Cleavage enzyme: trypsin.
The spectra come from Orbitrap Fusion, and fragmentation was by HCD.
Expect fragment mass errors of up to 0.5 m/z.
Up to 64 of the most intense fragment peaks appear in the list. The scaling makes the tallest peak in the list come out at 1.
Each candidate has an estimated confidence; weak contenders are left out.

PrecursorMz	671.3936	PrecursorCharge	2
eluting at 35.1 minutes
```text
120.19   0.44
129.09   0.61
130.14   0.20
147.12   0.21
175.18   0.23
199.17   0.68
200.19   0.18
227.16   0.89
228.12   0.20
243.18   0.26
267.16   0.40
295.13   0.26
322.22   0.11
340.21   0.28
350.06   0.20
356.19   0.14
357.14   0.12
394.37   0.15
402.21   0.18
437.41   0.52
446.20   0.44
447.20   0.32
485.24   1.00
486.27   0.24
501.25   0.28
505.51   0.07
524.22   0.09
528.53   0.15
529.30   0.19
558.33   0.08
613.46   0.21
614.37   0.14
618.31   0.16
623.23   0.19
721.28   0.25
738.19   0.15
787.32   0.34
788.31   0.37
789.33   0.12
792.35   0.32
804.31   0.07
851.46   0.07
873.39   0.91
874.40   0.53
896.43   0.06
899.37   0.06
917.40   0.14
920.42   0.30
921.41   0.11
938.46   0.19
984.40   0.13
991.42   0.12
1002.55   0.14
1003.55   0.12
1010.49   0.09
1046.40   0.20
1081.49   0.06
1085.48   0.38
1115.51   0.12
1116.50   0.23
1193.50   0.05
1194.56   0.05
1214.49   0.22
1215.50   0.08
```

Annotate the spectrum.
147.12 [y1+]; 485.24 [y5+]; 613.46 [y6+]; 873.39 [y8+]; 437.41 [y8++]; 1002.55 [y9+]; 1115.51 [y10+]; 558.33 [y10++]; 227.16 [b2+]; 340.21 [b3+]; 129.09 [y1-H2O+]; 984.40 [y9-H2O+]; 322.22 [b3-H2O+]; 199.17 [a2+]; 486.27 [y5+ isotope]; 874.40 [y8+ isotope]

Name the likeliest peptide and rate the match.
- LLLEPYKPPSGK, 0.99

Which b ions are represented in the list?
b2 and b3.

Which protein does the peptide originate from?
ATPase GET3 (get3, Q6GNQ1), residues 331 to 342 (other genes whose proteins hold it: 2).

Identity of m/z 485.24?
m/z 485.24 is due to y5+, that is, the last 5 residues (PPSGK), charge 1+.

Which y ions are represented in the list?
y1, y5, y6, y8, y9 and y10.